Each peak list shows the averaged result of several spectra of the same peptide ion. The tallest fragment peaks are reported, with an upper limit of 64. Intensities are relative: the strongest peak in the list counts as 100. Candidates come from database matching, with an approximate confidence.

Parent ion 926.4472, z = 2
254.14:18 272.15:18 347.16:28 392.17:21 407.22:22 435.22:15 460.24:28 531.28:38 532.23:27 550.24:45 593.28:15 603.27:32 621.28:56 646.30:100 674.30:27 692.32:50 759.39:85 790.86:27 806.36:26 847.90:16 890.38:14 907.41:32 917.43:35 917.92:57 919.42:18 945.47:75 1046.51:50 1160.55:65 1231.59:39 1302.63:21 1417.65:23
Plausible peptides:
1. ASLYDAANTWIDALN(deam)GR	almost certain
Modified residues: deamidation on N15
Elemental formula: C81H122N22O28
Calculated mass: 1850.8799 Da
Bond coverage: 12 of 16
Residues the ladder does not order: A1-L3, N15-R17
Fragment matches: 646.30 y6+, 759.39 y7+, 945.47 y8+, 1160.55 y10+, 917.92 prec-NH3++, 621.28 b6+, 1046.51 y9+, 692.32 b7+, 550.24 b5+, 1231.59 y11+, 531.28 y5+, 917.43 prec-H2O++, 603.27 b6-H2O+, 907.41 b9+, 347.16 y3+, 460.24 y4+, 790.86 y14++, 674.30 b7-H2O+, 532.23 b5-H2O+, 806.36 b8+, 1417.65 y13+, 407.22 a4+, 392.17 int(LYD), 1302.63 y12+, 254.14 b3-H2O+, 272.15 b3+, 593.28 a6+, 435.22 b4+, 890.38 b9-NH3+

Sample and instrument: Origin (species): Zea mays. Spectra were acquired by CID fragmentation.